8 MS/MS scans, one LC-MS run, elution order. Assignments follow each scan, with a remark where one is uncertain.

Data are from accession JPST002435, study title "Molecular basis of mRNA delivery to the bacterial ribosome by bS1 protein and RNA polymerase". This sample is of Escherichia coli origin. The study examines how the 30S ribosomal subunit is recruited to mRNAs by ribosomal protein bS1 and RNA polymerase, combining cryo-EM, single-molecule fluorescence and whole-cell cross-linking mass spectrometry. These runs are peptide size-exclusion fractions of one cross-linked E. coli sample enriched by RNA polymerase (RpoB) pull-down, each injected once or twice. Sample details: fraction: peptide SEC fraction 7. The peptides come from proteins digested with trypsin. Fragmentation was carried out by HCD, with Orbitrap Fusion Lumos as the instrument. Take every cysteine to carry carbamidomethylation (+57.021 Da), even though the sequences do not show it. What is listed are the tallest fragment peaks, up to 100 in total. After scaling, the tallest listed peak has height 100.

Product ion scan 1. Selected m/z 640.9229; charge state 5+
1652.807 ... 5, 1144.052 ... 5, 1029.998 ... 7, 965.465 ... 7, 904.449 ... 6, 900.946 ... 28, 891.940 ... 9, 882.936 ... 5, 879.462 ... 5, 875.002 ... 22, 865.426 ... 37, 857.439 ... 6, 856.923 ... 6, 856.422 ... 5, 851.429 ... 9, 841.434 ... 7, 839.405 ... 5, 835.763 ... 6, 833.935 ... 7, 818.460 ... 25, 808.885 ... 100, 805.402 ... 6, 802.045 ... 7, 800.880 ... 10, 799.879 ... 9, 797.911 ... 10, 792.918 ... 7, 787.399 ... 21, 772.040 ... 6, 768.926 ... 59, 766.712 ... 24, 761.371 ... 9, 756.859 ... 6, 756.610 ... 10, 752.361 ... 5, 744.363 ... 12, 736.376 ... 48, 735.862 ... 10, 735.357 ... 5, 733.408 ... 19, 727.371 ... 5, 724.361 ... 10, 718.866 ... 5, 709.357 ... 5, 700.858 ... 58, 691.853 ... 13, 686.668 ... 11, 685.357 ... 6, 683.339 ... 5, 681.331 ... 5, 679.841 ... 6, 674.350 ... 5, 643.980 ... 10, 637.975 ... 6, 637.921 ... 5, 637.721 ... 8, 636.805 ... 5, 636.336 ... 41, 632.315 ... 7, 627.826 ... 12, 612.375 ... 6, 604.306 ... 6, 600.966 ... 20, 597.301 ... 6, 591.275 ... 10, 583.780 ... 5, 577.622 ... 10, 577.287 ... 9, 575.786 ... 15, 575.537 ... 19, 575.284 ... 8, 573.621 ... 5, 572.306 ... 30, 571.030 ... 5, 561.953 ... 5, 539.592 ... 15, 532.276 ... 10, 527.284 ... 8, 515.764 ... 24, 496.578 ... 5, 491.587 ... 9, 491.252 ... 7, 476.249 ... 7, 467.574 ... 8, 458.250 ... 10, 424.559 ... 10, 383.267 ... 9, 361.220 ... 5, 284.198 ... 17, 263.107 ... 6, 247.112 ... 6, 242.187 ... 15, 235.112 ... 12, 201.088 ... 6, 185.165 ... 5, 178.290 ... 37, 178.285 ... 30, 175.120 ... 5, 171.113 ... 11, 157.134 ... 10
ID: ELSHKLDHE(+14.02)PSAEEIAEQLDKPVDDVSR
Match confidence: 30%
Other candidates: E(+14.02)LSHKLDHEPSAEEIAEQLDKPVDDVSR 30%; ELSHKLD(+14.02)HEPSAEEIAEQLDKPVDDVSR 15%
Localization is not certain.
Peak assignments, taking the likeliest candidate:
ion	m/z
y1+	175.120
y3+	361.220
y4+	476.249
y5+	591.275
y7+	787.399
y8++	458.250
y9++	515.764
y10++	572.306
y11++	636.336
y11+++	424.559
y12++	700.858
y12+++	467.574
y13++	736.376
y13+++	491.252
y14++	792.918
y15++	857.439
b12++	679.841
b13++	744.363
b13+++	496.578
b14++	808.885
b14+++	539.592
b15++	865.426
b15+++	577.287
b16++	900.946
b16+++	600.966
b17++	965.465
b17+++	643.980
b18+++	686.668
b19+++	724.361
b21+++	805.402
y11-NH3++	627.826
y12-H2O++	691.853
y13-H2O++	727.371
b13-H2O++	735.357
b14-H2O++	799.879
b15-H2O++	856.422
b16-H2O++	891.940
internal-AE	201.088
internal-KL	242.187
y13+++ isotope	491.587
b15+++ isotope	577.622
b15-H2O++ isotope	856.923

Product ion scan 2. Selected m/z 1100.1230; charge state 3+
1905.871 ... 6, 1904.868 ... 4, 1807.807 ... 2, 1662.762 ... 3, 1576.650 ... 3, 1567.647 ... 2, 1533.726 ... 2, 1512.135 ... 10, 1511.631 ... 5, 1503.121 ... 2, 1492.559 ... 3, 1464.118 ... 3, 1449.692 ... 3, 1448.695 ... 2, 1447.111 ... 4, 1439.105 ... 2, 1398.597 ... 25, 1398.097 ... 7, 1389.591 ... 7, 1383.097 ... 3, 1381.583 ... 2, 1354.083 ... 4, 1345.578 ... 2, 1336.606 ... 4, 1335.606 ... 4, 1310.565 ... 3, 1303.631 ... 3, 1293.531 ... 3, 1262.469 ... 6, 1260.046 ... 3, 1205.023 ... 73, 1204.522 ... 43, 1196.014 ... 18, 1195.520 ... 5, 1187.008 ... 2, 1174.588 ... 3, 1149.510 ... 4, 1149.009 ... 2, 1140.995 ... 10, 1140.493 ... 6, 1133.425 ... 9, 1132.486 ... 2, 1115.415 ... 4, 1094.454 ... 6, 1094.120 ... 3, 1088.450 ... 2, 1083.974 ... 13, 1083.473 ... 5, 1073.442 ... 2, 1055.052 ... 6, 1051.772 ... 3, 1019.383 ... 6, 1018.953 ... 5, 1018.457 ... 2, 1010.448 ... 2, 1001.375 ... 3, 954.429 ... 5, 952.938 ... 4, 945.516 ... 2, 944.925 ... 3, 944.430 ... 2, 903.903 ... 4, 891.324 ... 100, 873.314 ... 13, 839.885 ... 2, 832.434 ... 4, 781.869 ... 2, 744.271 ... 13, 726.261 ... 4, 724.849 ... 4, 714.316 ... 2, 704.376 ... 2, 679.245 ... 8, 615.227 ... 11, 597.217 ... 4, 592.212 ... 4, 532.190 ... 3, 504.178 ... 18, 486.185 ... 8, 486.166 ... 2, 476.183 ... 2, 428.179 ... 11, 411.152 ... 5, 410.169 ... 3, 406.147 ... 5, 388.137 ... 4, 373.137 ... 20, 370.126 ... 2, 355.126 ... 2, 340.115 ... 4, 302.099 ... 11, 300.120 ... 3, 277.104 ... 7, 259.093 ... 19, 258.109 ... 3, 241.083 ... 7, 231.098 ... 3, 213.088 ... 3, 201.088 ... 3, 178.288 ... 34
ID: DGEAMPIENHLQLNDETEENQPDSWEEE
Match confidence: 75%
Peak assignments:
ion	m/z
y2+	277.104
y3+	406.147
y10+	1262.469
y12+	1492.559
y23++	1398.097
b3+	302.099
b4+	373.137
b5+	504.178
b7+	714.316
b10+	1094.454
b12+	1335.606
b13+	1448.695
b13++	724.849
b14++	781.869
b16++	903.903
b17++	954.429
b18++	1018.953
b19++	1083.473
b20++	1140.493
b21++	1204.522
b23++	1310.565
b24++	1354.083
b25++	1447.111
b26++	1511.631
y2-H2O+	259.093
y3-H2O+	388.137
y8-H2O+	1001.375
y9-H2O+	1115.415
y23-NH3++	1389.591
b4-H2O+	355.126
b5-H2O+	486.166
b18-NH3++	1010.448
b21-H2O++	1195.520
b21-NH3++	1196.014
b24-NH3++	1345.578
b26-NH3++	1503.121
b27-NH3++	1567.647
a5+	476.183
prec-H2O+++	1094.120
internal-EA	201.088
internal-PD	213.088
internal-ET	231.098
internal-GEA	258.109
internal-PDS	300.120
internal-QPDS	428.179
internal-PIENHL	704.376
b20++ isotope	1140.995
b21++ isotope	1205.023
b12+ isotope	1336.606
b13+ isotope	1449.692
b26++ isotope	1512.135

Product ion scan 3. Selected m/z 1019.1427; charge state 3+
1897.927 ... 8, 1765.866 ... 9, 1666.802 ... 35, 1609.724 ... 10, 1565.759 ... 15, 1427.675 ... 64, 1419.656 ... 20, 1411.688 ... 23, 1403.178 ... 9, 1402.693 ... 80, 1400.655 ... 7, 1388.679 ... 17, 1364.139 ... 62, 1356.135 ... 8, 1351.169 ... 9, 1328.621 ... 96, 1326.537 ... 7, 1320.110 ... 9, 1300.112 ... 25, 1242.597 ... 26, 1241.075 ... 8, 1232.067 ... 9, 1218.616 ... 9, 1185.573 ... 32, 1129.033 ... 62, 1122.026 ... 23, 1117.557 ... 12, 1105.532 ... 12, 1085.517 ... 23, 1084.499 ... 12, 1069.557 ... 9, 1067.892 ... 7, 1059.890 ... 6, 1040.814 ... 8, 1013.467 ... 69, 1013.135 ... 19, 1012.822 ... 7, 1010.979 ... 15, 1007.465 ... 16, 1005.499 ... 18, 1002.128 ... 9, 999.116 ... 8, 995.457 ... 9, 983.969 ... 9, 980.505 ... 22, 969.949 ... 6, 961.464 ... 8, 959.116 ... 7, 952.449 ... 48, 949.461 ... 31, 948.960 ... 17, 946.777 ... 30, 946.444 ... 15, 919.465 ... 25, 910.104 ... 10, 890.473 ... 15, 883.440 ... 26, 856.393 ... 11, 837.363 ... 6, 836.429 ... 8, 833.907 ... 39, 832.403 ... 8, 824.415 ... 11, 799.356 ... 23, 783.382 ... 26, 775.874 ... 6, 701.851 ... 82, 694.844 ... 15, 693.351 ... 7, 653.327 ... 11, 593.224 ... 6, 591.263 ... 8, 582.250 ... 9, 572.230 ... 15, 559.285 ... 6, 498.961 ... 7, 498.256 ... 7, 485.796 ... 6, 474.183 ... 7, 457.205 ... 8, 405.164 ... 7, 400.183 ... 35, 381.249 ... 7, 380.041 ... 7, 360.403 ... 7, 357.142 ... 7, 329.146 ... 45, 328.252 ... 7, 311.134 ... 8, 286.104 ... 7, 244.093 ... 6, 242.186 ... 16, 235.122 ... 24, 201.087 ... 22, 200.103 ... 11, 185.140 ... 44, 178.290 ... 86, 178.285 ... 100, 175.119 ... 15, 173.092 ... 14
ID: AEQAGDNLSCIMVTYPSTHGVYE(+14.02)ETIR
Match confidence: 45%
Other candidates: AEQAGDNLSCIMVTYPSTHGVYEE(+14.02)TIR 45%
Localization is not certain.
Source protein: Glycine dehydrogenase (decarboxylating) (gcvP, Q8XD33); Position in protein: 639-665
Peak assignments, taking the likeliest candidate:
ion	m/z
y1+	175.119
y6+	824.415
y8+	980.505
y9+	1117.557
y9++	559.285
y10+	1218.616
y11++	653.327
y12+	1402.693
y12++	701.851
y13+	1565.759
y13++	783.382
y14+	1666.802
y14++	833.907
y15+	1765.866
y15++	883.440
y16++	948.960
y17++	1005.499
y18++	1085.517
y19++	1129.033
y20++	1185.573
y21++	1242.597
y22++	1300.112
y23++	1328.621
y24++	1364.139
y25+++	952.449
y26+++	995.457
b2+	201.087
b3+	329.146
b4+	400.183
b5+	457.205
b6+	572.230
b8+	799.356
y23-NH3++	1320.110
y25-NH3++	1419.656
b3-H2O+	311.134
a2+	173.092
prec-H2O+++	1013.135
prec-NH3+++	1013.467
internal-QA	200.103
internal-AGD	244.093
internal-CIM	405.164
y16++ isotope	949.461

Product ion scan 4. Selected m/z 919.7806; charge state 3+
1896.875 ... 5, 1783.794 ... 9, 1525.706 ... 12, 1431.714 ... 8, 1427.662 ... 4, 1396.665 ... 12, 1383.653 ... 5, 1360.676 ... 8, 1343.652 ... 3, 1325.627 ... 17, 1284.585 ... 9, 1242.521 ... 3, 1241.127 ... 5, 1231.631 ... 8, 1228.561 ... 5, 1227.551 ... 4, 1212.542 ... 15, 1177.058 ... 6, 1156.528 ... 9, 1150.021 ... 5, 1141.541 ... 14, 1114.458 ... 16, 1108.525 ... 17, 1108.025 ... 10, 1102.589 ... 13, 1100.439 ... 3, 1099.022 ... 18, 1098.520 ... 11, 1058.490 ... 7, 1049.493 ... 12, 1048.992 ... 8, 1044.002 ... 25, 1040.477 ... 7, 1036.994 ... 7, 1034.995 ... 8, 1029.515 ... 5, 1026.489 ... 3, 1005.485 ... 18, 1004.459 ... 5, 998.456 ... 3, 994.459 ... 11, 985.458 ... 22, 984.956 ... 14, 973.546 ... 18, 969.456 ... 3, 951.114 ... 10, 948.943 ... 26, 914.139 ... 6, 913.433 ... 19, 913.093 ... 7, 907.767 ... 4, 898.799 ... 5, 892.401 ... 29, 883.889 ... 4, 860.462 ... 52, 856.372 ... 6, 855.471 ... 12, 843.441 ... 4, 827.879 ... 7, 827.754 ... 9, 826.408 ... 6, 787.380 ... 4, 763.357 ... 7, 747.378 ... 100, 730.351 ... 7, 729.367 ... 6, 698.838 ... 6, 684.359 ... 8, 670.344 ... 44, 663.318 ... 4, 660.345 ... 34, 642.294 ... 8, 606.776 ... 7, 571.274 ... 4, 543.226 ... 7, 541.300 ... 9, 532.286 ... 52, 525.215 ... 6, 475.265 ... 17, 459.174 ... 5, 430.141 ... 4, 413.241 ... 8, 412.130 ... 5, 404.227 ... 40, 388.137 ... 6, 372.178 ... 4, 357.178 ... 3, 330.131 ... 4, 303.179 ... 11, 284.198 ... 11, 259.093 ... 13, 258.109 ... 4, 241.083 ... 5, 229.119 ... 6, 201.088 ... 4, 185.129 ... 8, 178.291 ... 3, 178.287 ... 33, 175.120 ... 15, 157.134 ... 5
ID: no peptide assigned

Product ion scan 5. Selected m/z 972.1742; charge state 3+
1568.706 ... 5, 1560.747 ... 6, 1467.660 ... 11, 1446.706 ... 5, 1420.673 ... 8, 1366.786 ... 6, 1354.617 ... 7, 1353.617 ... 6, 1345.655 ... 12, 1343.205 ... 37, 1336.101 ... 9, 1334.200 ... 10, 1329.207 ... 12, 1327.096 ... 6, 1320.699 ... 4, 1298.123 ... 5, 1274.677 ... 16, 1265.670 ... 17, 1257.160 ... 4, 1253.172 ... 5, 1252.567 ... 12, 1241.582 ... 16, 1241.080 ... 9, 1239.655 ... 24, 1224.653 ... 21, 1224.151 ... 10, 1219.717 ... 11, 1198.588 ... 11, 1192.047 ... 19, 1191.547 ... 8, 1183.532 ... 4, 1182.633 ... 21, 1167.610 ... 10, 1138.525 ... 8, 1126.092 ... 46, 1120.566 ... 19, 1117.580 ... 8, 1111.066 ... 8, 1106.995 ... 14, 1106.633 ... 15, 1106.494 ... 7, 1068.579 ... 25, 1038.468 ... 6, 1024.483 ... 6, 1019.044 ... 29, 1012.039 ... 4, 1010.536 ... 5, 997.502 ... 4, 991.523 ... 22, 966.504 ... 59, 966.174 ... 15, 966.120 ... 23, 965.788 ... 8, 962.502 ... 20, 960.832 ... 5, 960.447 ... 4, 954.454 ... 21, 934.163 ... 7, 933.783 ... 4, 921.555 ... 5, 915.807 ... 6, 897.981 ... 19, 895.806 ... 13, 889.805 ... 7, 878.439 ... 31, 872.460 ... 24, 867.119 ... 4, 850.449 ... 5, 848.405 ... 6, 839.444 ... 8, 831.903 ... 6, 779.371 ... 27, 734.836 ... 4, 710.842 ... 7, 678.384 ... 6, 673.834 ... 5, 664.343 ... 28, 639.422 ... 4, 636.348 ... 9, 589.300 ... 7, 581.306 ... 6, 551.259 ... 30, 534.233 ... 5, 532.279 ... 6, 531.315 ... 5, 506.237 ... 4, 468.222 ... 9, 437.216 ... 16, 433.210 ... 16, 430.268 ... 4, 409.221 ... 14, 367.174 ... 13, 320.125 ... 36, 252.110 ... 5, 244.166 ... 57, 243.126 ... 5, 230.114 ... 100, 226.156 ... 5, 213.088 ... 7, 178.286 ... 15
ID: MTFSVGRSLPGVGSPTQRNVTMFGIFK
Match confidence: 10%
Other candidates: LDEVAEEVPVALVYNGISHVVMM(+15.99)ASPK at M+1 10%; LDEVAEEVPVALVYNGISHVVM(+15.99)MASPK at M+1 5%
Peak assignments, taking the likeliest candidate:
ion	m/z
y20++	1068.579
y23++	1224.653
b8-H2O+	848.405
prec-H2O+++	966.174
prec-NH3+++	966.504

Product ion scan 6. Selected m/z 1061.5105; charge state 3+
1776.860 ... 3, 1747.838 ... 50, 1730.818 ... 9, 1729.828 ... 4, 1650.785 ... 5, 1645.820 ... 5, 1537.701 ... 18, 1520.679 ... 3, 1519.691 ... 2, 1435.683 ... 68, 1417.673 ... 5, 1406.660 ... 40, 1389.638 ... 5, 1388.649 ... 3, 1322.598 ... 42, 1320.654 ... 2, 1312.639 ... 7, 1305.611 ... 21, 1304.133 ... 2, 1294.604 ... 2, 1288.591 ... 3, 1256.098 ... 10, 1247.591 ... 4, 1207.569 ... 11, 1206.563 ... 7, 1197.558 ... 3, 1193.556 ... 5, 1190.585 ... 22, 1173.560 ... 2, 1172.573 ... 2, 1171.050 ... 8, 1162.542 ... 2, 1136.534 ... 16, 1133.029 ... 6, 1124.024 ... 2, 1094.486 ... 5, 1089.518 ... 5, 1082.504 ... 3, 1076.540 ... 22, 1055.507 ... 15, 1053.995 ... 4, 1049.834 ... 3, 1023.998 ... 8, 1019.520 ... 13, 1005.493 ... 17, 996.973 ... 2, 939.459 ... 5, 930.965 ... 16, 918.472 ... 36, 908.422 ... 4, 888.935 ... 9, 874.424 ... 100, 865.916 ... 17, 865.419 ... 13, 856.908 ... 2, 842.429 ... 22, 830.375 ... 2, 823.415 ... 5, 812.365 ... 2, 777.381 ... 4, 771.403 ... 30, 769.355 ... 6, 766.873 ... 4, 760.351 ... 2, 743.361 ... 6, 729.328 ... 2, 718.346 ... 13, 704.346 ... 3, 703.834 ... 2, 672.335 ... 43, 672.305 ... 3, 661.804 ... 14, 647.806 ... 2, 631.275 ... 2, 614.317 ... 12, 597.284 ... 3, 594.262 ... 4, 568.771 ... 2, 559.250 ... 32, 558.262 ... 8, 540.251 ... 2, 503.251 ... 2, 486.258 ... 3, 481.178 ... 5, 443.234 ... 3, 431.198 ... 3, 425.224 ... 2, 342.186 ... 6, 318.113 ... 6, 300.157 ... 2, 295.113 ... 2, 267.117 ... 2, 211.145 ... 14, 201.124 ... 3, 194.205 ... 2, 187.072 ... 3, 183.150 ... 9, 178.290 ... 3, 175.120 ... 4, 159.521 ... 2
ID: DIKEQEVYMGEIPLMTDNGTFVIN(-17.03)GTER
Match confidence: 60%
Peak assignments:
ion	m/z
y1+	175.120
y5+	559.250
y6+	672.335
y7+	771.403
y8+	918.472
y9+	1019.520
y10+	1076.540
y11+	1190.585
y12+	1305.611
y13+	1406.660
y13++	703.834
y14+	1537.701
y14++	769.355
y15+	1650.785
y16+	1747.838
y16++	874.424
y17++	930.965
y19++	1023.998
y20++	1089.518
y21++	1171.050
b4+	486.258
b5+	614.317
b6+	743.361
b7+	842.429
b8+	1005.493
b8++	503.251
b9+	1136.534
b9++	568.771
b10+	1193.556
b10++	597.284
b11+	1322.598
b11++	661.804
b12+	1435.683
b12++	718.346
b13++	766.873
b14+	1645.820
b14++	823.415
b15+	1776.860
b15++	888.935
b16++	939.459
b17++	996.973
b18++	1053.995
b19++	1082.504
b20++	1133.029
b21++	1206.563
b22++	1256.098
b23++	1312.639
y11-H2O+	1172.573
y11-NH3+	1173.560
y12-NH3+	1288.591
y13-H2O+	1388.649
y14-H2O+	1519.691
y14-NH3+	1520.679
y14-H2O++	760.351
y16-H2O+	1729.828
y16-NH3+	1730.818
y16-H2O++	865.419
y16-NH3++	865.916
y21-NH3++	1162.542
b12-H2O+	1417.673
b20-H2O++	1124.024
b21-H2O++	1197.558
b22-NH3++	1247.591
b23-NH3++	1304.133
a2+	201.124
a11+	1294.604
prec-H2O+++	1055.507
internal-IP-CO	183.150
internal-GE	187.072
internal-IP	211.145
internal-YM-CO	267.117
internal-YM	295.113
internal-GEI	300.157
internal-MGE	318.113
internal-PLM	342.186
internal-MGEI	431.198
internal-PLMT	443.234
internal-YMGE	481.178
internal-PLMTD	558.262
internal-PLMTDN	672.305

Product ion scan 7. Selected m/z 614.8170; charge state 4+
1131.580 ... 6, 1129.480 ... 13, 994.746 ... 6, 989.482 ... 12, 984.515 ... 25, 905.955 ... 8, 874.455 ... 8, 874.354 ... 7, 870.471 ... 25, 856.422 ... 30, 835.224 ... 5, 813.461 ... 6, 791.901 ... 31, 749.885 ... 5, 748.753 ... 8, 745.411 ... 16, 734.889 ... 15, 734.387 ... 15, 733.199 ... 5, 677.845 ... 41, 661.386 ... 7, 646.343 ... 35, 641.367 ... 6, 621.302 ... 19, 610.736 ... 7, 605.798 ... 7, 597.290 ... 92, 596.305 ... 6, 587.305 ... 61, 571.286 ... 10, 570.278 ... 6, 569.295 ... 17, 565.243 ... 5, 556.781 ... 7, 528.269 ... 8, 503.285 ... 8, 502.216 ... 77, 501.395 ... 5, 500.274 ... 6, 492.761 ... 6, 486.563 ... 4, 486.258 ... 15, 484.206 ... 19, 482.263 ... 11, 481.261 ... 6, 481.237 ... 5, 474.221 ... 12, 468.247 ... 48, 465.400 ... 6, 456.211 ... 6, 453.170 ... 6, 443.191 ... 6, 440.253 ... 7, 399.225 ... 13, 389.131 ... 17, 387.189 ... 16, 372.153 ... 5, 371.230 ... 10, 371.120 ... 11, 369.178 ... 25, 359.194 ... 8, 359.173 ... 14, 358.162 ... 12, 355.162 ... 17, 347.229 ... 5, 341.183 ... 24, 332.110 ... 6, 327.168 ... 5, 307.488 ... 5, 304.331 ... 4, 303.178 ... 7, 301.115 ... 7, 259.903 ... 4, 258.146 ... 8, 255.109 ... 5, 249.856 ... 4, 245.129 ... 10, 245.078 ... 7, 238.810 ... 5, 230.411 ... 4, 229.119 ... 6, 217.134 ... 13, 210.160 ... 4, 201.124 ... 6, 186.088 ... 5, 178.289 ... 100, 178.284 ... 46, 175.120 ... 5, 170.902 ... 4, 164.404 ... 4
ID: LDRDIRDPMELLDEVE(+14.02)NELK
Match confidence: 40%
Peak assignments:
ion	m/z
y4+	503.285
y5+	646.343
y6+	745.411
y7+	874.455
y8+	989.482
b2+	229.119
b9++	556.781
b10++	621.302
b11++	677.845
b12++	734.387
b13++	791.901
b13+++	528.269
b14++	856.422
b14+++	571.286
b15++	905.955
y3-H2O+	371.230
y4-NH3+	486.258
b5-NH3+	596.305
a2+	201.124
internal-LDE	358.162
b12++ isotope	734.889

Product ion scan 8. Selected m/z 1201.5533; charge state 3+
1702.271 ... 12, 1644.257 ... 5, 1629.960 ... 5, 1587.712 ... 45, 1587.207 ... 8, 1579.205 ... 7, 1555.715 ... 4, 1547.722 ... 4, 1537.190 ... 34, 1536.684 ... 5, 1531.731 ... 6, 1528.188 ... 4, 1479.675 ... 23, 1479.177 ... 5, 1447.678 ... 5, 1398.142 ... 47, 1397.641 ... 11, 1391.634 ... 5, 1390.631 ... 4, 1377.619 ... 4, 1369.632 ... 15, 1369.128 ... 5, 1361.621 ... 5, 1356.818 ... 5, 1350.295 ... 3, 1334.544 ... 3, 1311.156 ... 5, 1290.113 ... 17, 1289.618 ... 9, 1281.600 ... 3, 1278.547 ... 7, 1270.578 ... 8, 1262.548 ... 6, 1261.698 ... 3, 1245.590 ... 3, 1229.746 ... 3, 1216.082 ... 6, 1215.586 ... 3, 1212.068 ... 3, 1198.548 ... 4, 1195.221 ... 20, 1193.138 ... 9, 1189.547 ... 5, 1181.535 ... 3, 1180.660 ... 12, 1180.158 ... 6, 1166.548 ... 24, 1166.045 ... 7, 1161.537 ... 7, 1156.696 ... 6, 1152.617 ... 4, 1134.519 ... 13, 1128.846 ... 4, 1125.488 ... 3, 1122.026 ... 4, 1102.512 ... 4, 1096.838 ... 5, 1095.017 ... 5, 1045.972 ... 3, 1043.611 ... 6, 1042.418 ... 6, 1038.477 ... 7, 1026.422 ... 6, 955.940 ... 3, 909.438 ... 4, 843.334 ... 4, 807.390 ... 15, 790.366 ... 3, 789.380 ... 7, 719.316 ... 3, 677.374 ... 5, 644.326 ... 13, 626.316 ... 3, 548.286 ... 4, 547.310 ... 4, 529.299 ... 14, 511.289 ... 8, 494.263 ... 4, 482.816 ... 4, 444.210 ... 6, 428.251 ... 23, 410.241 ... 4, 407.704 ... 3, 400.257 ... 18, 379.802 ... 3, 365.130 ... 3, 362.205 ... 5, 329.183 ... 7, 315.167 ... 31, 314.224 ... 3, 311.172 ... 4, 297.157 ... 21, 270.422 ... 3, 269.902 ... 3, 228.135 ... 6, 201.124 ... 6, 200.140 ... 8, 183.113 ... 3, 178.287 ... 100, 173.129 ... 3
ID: VTNLTDYGCFVEIEEGVEGLVH(+15.99)VSEM(+15.99)DWTNK
Match confidence: 55%
Peak assignments:
ion	m/z
y3+	362.205
y4+	548.286
y8+	1026.422
y9+	1125.488
y10+	1278.547
y11+	1377.619
y13+	1547.722
y18++	1045.972
y19++	1102.512
y22++	1290.113
y28+++	1096.838
b2+	201.124
b3+	315.167
b4+	428.251
b5+	529.299
b6+	644.326
b7+	807.390
b11+	1270.578
b27++	1528.188
y22-NH3++	1281.600
y27-H2O++	1579.205
b2-H2O+	183.113
b3-H2O+	297.157
b4-H2O+	410.241
b5-H2O+	511.289
b6-H2O+	626.316
b7-H2O+	789.380
b7-NH3+	790.366
a2+	173.129
a4+	400.257
internal-TNL-H2O	311.172
internal-TNL	329.183
internal-GCF	365.130
internal-NLTD	444.210